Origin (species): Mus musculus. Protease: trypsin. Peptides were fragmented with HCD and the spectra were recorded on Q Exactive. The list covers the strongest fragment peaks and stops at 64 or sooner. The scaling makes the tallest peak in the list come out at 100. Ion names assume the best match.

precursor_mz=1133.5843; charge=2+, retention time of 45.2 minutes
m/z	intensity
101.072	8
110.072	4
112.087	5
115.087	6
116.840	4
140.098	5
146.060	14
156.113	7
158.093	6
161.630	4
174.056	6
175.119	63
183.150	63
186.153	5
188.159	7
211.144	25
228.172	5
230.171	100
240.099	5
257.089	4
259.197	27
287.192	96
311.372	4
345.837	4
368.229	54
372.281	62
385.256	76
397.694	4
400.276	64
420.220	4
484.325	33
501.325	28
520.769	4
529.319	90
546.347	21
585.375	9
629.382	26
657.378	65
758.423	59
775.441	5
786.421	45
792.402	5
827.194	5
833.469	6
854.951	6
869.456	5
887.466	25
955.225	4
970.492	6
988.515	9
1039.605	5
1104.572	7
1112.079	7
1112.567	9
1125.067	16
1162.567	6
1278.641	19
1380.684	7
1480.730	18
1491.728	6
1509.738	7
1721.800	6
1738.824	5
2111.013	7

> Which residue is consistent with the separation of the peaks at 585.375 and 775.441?
Gap 190.066: tryptophan (W) with oxidation to kynurenine, residue mass 190.074.

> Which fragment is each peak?
175.119 -> y1; 385.256 -> y3; 484.325 -> y4; 585.375 -> y5; 775.441 -> y6; 1104.572 -> y10; 1278.641 -> y12; 1480.730 -> y14; 287.192 -> b1; 400.276 -> b2; 529.319 -> b3; 657.378 -> b4; 786.421 -> b5; 887.466 -> b6; 988.515 -> b7; 158.093 -> y1-17; 368.229 -> y3-17; 758.423 -> y6-17; 869.456 -> b6-18; 259.197 -> a1; 372.281 -> a2; 501.325 -> a3; 629.382 -> a4; 1125.067 -> precursor-17^2; 183.150 -> int PI-28; 211.144 -> int PI; 101.072 -> imm. Q; 112.087 -> imm. R-17; 230.171 -> intact tag

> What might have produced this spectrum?
  [TMT6plex]-GLEQETTSSGSQGW[Trp->Kynurenin]TVPIR	highly likely, 90%